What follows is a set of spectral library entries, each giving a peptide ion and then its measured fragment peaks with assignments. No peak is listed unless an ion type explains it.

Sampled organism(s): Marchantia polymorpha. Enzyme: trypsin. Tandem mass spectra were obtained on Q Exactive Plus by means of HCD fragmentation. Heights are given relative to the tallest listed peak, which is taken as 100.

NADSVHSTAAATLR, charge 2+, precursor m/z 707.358
110.071 23 Imm-H
158.092 16 a2
169.060 5 b2-NH3
175.118 16 y1
186.087 34 b2
225.098 6 HS internal
237.133 4 VH internal
288.204 4 y2
301.115 6 b3
331.160 8 STAA internal
370.135 25 b4-H2O
388.145 25 b4
455.246 16 y9-H2O^2
464.253 54 y9^2
469.203 12 b5-H2O
513.785 8 y10^2
531.322 6 y5
557.304 18 y11^2
596.275 10 a6
602.358 12 y6
605.811 5 y12-H2O^2
614.817 23 y12^2
624.273 17 b6
641.322 4 y13-H2O^2
650.330 14 y13^2
698.352 25 prec-H2O^2
698.848 34 prec-NH3^2
703.409 30 y7
772.423 5 y8-H2O
790.440 84 y8
909.488 6 y9-H2O
927.497 100 y9
1025.457 7 b11
1026.555 11 y10
1113.594 10 y11
1228.614 9 y12
Certainty: 0.99

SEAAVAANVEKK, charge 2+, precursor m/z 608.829
102.055 13 Imm-E
129.102 68 y1-H2O
130.086 20 y1-NH3
147.113 56 y1
173.092 7 EA-CO internal
189.086 37 a2
201.087 7 EA internal
217.082 88 b2
240.133 22 EK-H2O internal
242.149 10 AAV internal
258.144 7 EK internal
275.208 19 y2
288.119 78 b3
331.162 10 a4
341.145 9 b4-H2O
359.155 54 b4
429.757 11 y8^2
458.226 13 b5
465.274 12 y9^2
500.793 34 y10^2
565.312 7 y11^2
600.315 88 prec-NH3^2
617.360 11 y5
688.400 30 y6
759.435 100 y7
858.502 63 y8
929.536 38 y9
1000.579 37 y10
Certainty: 0.99

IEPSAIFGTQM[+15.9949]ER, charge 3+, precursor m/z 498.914
101.071 11 Imm-Q
102.055 6 Imm-E
120.081 100 Imm-F
175.119 17 y1
215.139 35 a2
238.118 18 PSA-H2O internal
243.133 22 b2
256.129 25 PSA internal
304.161 7 y2
360.159 9 y6-H2O^2
369.213 18 PSAI internal
433.693 5 y7-H2O^2
451.197 8 y3
480.245 8 b5-H2O
515.257 5 y4-CH4SO
579.254 13 y4
611.338 8 b6
616.303 5 y5-CH4SO
673.327 18 y6-CH4SO
680.300 8 y5
719.313 8 y6-H2O
737.320 21 y6
820.391 13 y7-CH4SO
866.377 11 y7-H2O
884.397 10 y7
Certainty: 0.99

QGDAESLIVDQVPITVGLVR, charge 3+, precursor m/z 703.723
101.071 5 a1
175.118 5 y1
183.112 2 SL-H2O internal
183.149 12 PI-CO internal
187.108 2 VD-CO internal
200.139 4 QV-CO internal
201.123 2 SL internal
211.143 7 PI internal
213.158 2 IV internal
215.103 6 VD internal
228.134 4 QV internal
244.092 10 DQ internal
284.086 2 b3-NH3
294.180 2 PIT-H2O internal
312.189 2 PIT internal
328.186 2 IVD internal
343.161 10 VDQ internal
355.123 2 b4-NH3
418.772 2 y8-H2O^2
427.776 17 y8^2
444.292 7 y4
484.167 3 b5-NH3
501.192 3 b5
543.357 4 y5
571.200 2 b6-NH3
588.223 2 b6
644.407 20 y6
683.291 5 b7-H2O
701.306 12 b7
757.491 4 y7
786.391 1 a8
796.376 5 b8-H2O
797.368 4 b8-NH3
814.391 16 b8
854.542 100 y8
895.443 2 b9-H2O
913.454 4 b9
953.620 5 y9
1081.658 3 y10
1138.530 2 b11-H2O
1156.547 4 b11
1196.688 3 y11
Certainty: 0.99

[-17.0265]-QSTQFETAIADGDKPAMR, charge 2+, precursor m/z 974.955
141.102 17 PA-CO internal
169.097 30 PA internal
175.118 41 y1
410.169 22 b4-H2O
428.177 71 b4
474.249 55 y4
547.253 16 a5
575.245 62 b5
602.344 61 y5
623.319 21 y12^2
687.840 12 y13^2
704.282 29 b6
761.376 23 y14^2
774.395 71 y7
787.325 33 b7-H2O
805.345 19 b7
858.360 64 b8-H2O
867.403 12 y16-NH3^2
876.379 17 b8
889.421 30 y8
960.452 100 y9
965.943 33 prec-H2O^2
1073.540 60 y10
1144.577 43 y11
1245.618 64 y12
1356.648 11 y13-H2O
1374.670 31 y13
1521.729 12 y14
Certainty: 0.99